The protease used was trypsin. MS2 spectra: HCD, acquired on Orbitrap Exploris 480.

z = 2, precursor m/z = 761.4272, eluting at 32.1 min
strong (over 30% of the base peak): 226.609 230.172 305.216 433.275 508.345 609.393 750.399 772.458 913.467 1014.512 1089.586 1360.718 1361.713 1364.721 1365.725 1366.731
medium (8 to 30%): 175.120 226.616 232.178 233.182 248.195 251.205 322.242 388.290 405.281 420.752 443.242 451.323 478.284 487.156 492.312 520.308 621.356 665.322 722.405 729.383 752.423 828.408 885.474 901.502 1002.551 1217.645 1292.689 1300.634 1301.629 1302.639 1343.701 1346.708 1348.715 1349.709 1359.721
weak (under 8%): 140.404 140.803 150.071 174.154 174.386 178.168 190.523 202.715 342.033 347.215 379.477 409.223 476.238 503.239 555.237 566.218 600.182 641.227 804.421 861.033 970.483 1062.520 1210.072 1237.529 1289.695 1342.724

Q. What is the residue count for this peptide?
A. 8 residues.

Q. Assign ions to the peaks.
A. 433.275: b1, 508.345: y2, 750.399: b4, 772.458: y4, 305.216: tag ion, 609.393: y3, 913.467: b5, 1089.586: y7, 1014.512: b6, 520.308: b2, 451.323: y1, 901.502: y5, 621.356: b3, 722.405: a4, 752.423: precursor-H2O²⁺, 885.474: a5, 1002.551: y6, 405.281: a1, 492.312: a2

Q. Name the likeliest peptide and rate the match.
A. [+304.2071]-QSTEYTGK[+304.2071]
ID confidence: 0.99

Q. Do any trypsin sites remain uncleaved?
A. It has none.